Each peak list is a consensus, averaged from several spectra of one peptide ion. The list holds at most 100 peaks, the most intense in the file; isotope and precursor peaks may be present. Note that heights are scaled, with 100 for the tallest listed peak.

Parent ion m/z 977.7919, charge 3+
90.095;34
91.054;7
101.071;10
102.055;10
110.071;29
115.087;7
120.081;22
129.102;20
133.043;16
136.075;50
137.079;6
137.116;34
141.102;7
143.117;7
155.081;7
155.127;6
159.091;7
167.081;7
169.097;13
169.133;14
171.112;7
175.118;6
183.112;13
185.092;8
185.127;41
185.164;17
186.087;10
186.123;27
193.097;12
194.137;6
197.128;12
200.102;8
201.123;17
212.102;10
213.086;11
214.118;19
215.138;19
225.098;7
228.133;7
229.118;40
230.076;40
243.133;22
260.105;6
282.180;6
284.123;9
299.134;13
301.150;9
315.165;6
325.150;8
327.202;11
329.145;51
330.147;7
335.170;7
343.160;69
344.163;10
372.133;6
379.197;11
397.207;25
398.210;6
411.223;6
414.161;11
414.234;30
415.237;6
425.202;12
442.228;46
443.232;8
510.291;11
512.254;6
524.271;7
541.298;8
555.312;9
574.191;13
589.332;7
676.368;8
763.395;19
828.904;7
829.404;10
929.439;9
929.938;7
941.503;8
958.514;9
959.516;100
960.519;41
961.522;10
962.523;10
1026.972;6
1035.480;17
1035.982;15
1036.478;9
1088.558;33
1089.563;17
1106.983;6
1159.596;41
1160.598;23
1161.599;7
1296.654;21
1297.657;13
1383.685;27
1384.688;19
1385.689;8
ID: IDNVLVC[Carbamidomethyl]PNSNC[Carboxymethyl]ISHAEPVSSSFAVR[Carboxymethyl] 60%
Labelled peaks:
229.118 → b2 +ID
343.160 → b3 +N
442.228 → b4 +V
555.312 → b5 +L
397.207 → y7-H2O 2+
325.150 → b3-H2O
425.202 → b4-NH3
201.123 → a2
315.165 → a3
414.234 → a4
102.055 → Imm-E
110.071 → Imm-H
120.081 → Imm-F
133.043 → Imm-C(cam)
344.163 → b3 isotope
415.237 → a4 isotope
443.232 → b4 isotope

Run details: The specimen is from Escherichia coli. Note that fragmentation was by HCD.